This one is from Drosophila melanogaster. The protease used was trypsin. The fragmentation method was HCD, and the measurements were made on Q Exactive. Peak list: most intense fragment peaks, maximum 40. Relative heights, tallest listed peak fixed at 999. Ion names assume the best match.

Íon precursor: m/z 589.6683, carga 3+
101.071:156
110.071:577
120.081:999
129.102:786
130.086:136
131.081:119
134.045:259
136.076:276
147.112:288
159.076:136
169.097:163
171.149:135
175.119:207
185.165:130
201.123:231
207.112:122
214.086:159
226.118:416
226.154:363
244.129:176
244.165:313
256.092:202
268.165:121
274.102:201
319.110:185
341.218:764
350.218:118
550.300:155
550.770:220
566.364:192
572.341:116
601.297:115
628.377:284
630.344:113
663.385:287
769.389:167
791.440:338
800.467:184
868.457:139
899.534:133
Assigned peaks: imm(F) 120.081, y1-H2O 129.102, y1-NH3 130.086, y1 147.112, b2-H2O 226.118, y2-H2O 226.154, b2 244.129, y2 244.165, internal-PAV 268.165, y3 341.218, y5 566.364, b5 601.297, b7 769.389, y7 800.467, b8 868.457, y8 899.534
Proposed peptides:
1) DKM[Oxidation]PLPAVVSFPKPPK 99%
Mods: oxidation on M3
Chemical formula: C83H135N19O21S
Monoisotopic mass: 1765.9801 Da
Precursor error: +1.7 ppm
Bond coverage: 9 of 15
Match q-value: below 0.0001
From protein: Metastasis-associated protein MTA3 (MTA1-like, A0A0B4KG70)
Protein positions: 687-702
Taxon: Drosophila melanogaster